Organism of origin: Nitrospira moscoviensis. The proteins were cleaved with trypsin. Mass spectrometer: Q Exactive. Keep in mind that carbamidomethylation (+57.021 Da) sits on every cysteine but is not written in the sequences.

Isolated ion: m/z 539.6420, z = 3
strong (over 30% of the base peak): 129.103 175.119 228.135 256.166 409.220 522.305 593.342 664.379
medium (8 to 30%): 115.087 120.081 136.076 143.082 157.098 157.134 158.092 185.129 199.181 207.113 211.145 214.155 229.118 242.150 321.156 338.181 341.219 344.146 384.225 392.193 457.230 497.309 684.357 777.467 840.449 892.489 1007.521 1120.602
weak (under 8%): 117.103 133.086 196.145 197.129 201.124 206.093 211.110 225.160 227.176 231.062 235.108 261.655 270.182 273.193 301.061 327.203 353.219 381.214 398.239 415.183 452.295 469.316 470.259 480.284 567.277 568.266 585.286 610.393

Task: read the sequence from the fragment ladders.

The precursor appears at m/z 539.6420 with charge 3+; its neutral mass is 1615.904 Da.

Here is the y series, read from the C-terminus and starting from water plus a proton (19.018):
y1 175.119: +156.101 = R
y2 338.181: +163.062 = Y
y3 409.220: +71.039 = A
y4 522.305: +113.085 = L/I
y5 593.342: +71.037 = A
y6 664.379: +71.037 = A
y7 777.467: +113.088 = L/I
y8 892.489: +115.022 = D
y9 1007.521: +115.032 = D
y10 1120.602: +113.081 = L/I
What remains between the final y ion and the whole peptide (MH+)? 496.31 = residues left unassigned

Stepping through the b ions from the N-terminus, beginning from a proton (1.007):
b(n) 157.098: +156.091 = maybe R, or G + V; order not shown
b(n) 256.166: +99.068 = V
b(n) 384.225: +128.059 = Q
b(n) 497.309: +113.084 = L/I
b(n) 610.393: +113.084 = L/I
b(n) 840.449: +230.056 = maybe D + D

That gives {156.091}VQLLDDLAALAYR; these steps do not settle the rest. L = Leu or Ile.

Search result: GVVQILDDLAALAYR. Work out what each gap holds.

- GV: calculated 156.090, observed 156.091
Total: 1615.893 Da calculated, 1615.904 Da from the precursor.

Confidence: 0.99
Fragment annotation:
115.087,int AA-CO
129.103,a2
136.076,imm(Y)
143.082,int AA
157.098,b2
157.134,int LA-CO
158.092,y1-NH3
175.119,y1
185.129,int LA
199.181,int IL-CO
201.124,int LD-CO
207.113,int AY-CO
214.155,int QI-CO
227.176,int IL
228.135,int VQ
229.118,int LD
231.062,int DD
235.108,int AY
242.150,int QI
256.166,b3
261.655,y4^2
321.156,y2-NH3
327.203,int VVQ
338.181,y2
341.219,int VQI
344.146,int LDD
384.225,b4
392.193,y3-NH3
409.220,y3
415.183,int DDLA
457.230,int ILDD
469.316,a5
470.259,int QILD
480.284,b5-NH3
497.309,b5
522.305,y4
593.342,y5
610.393,b6
664.379,y6
777.467,y7
840.449,b8
892.489,y8
1007.521,y9
1120.602,y10